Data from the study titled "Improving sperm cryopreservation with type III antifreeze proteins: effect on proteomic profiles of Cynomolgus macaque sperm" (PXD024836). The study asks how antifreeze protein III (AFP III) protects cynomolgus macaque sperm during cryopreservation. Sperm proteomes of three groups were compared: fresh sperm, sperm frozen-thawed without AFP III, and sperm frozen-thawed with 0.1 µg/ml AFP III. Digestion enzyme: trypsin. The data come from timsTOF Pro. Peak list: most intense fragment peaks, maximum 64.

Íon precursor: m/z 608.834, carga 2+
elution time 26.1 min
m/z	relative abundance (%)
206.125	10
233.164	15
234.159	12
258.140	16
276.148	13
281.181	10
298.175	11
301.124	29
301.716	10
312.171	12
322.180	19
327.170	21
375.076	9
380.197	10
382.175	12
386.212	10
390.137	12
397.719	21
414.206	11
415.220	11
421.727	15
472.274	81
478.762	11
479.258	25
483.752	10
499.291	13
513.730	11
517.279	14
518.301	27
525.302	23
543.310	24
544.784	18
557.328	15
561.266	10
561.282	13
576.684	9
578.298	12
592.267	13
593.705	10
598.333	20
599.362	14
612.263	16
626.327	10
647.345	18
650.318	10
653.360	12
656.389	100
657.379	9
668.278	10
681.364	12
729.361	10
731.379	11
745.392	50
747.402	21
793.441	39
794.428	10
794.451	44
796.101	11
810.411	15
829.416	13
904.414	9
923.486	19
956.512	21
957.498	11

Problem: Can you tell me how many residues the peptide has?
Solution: Length: 10 residues.

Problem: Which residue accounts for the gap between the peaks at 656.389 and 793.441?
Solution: The distance between the peaks is 137.052, which fits the residue mass of histidine (H), 137.059.

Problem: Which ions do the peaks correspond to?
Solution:
656.389,y6
472.274,y4
745.392,b6
793.441,y7
543.310,y5
525.302,y5-H2O
956.512,y8
258.140,y2-H2O
233.164,a2
421.727,b7++
276.148,y2
561.282,b4
478.762,y8++

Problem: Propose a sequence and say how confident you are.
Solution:
1) FIYHLAPVEK (firm)

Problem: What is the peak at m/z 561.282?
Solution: Ion: b4. m/z: 561.282. Corresponds to the first 4 residues (FIYH), charge 1+.